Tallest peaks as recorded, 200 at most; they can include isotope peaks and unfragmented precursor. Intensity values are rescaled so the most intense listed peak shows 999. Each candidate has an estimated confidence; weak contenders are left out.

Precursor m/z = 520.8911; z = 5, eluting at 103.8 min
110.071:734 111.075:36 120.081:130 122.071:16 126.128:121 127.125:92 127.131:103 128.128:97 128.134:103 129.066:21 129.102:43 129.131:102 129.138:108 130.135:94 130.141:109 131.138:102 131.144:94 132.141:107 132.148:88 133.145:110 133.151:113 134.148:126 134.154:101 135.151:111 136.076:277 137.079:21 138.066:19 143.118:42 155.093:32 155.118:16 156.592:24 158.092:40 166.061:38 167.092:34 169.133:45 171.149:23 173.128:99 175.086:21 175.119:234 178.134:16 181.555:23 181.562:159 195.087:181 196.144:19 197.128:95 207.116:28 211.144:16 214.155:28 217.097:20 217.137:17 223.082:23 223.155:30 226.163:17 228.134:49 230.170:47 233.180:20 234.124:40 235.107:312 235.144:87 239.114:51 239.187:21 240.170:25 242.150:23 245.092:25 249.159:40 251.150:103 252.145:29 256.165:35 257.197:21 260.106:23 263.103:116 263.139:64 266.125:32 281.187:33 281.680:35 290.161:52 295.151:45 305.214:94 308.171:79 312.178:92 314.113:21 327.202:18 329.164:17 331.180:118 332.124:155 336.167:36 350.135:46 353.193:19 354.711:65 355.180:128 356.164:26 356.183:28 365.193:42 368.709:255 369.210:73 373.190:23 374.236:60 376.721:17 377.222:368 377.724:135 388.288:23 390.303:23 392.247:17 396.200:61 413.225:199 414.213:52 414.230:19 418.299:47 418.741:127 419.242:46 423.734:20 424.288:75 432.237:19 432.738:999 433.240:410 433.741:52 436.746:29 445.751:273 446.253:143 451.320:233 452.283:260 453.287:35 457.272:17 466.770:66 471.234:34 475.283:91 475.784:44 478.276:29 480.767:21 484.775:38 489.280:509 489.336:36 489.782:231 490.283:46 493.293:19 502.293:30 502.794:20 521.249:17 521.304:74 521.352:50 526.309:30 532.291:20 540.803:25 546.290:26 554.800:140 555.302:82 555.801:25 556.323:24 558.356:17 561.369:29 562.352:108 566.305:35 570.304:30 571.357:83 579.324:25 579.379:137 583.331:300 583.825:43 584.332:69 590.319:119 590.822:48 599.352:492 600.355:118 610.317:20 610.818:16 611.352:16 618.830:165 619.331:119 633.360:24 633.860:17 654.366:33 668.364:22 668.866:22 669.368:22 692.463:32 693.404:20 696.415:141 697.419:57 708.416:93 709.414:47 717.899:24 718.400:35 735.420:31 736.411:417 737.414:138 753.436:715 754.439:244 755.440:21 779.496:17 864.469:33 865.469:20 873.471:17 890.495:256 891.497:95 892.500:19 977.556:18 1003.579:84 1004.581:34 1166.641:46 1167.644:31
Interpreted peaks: {"110.071": "imm(H)", "111.075": "imm(H) isotope", "120.081": "imm(F)", "126.128": "reporter ion", "127.125": "reporter ion", "127.131": "reporter ion", "128.128": "reporter ion", "128.134": "reporter ion", "129.066": "internal AG", "129.131": "reporter ion", "129.138": "reporter ion", "130.135": "reporter ion", "130.141": "reporter ion", "131.138": "reporter ion", "131.144": "reporter ion", "132.141": "reporter ion", "132.148": "reporter ion", "133.145": "reporter ion", "133.151": "reporter ion", "134.148": "reporter ion", "134.154": "reporter ion", "135.151": "reporter ion", "136.076": "imm(Y)", "137.079": "imm(Y) isotope", "156.592": "y2^2", "158.092": "y1-17", "167.092": "internal HG-28", "175.119": "y1", "195.087": "internal HG", "207.116": "y3^2", "214.155": "internal QL-28", "223.155": "internal LH-28", "228.134": "internal AGV", "235.144": "internal VY-28", "239.114": "internal TH", "242.150": "internal QL", "251.150": "internal LH", "256.165": "internal GVV", "260.106": "internal MAG", "263.139": "internal VY", "266.125": "internal HQ", "295.151": "y2-17", "305.214": "whole tag", "308.171": "internal LHG", "312.178": "y2", "327.202": "internal AGVV", "365.193": "internal HGIG", "368.709": "b3^2", "369.210": "b3^2 isotope", "373.190": "internal QLM", "377.222": "y7^2", "377.724": "y7^2 isotope", "396.200": "y3-17", "413.225": "y3", "414.213": "internal YLH", "414.230": "y3 isotope", "423.734": "b4-18^2", "424.288": "a1", "432.738": "b4^2", "433.240": "b4^2 isotope", "433.741": "b4^2 2nd isotope", "436.746": "y8-18^2", "445.751": "y8^2", "446.253": "y8^2 isotope", "452.283": "b1", "453.287": "b1 isotope", "471.234": "internal YLHG", "480.767": "b5-17^2", "489.280": "b5^2", "489.782": "b5^2 isotope", "490.283": "b5^2 2nd isotope", "493.293": "y9-18^2", "502.293": "y9^2", "502.794": "y9^2 isotope", "526.309": "y4", "546.290": "b6-17^2", "554.800": "b6^2", "555.302": "b6^2 isotope", "555.801": "b6^2 2nd isotope", "566.305": "y5-17", "571.357": "a2", "583.331": "y5", "583.825": "y10^2", "584.332": "y5 isotope", "590.319": "b7^2", "590.822": "b7^2 isotope", "599.352": "b2", "600.355": "b2 isotope", "610.317": "b8-17^2", "610.818": "b8-17^2 isotope", "618.830": "b8^2", "619.331": "b8^2 isotope", "633.360": "y11^2", "633.860": "y11^2 isotope", "668.364": "b9^2", "668.866": "b9^2 isotope", "669.368": "b9^2 2nd isotope", "696.415": "y6", "697.419": "y6 isotope", "708.416": "a3", "709.414": "a3 isotope", "717.899": "b10^2", "718.400": "b3-18", "735.420": "y7-18", "736.411": "b3", "737.414": "b3 isotope", "753.436": "y7", "754.439": "y7 isotope", "755.440": "y7 2nd isotope", "864.469": "b4", "865.469": "b4 isotope", "873.471": "y8-17", "890.495": "y8", "891.497": "y8 isotope", "892.500": "y8 2nd isotope", "977.556": "b5", "1003.579": "y9", "1004.581": "y9 isotope", "1166.641": "y10", "1167.644": "y10 isotope"}
Interpretation: [TMTpro]-FFHQLMAGVVYLHGIGITHR (99%)
Modifications: a TMTpro tag on the N-terminus
Mass error: +0.8 ppm
Intensity explained: 78%
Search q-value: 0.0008
Protein: Serine/threonine-protein kinase Chk1 (CHEK1, O14757)
Position in protein: 110-129
Species: Homo sapiens
Observed mass: 2599.419 Da
Residues whose order the peaks leave open: none

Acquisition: Derived from Homo sapiens. Recorded for this sample: strain: HEK293T; material: cell lysate; extract: DBIA-labelled cysteine peptides, streptavidin enrichment. The digestion used trypsin. Instrument: Orbitrap Eclipse, HCD.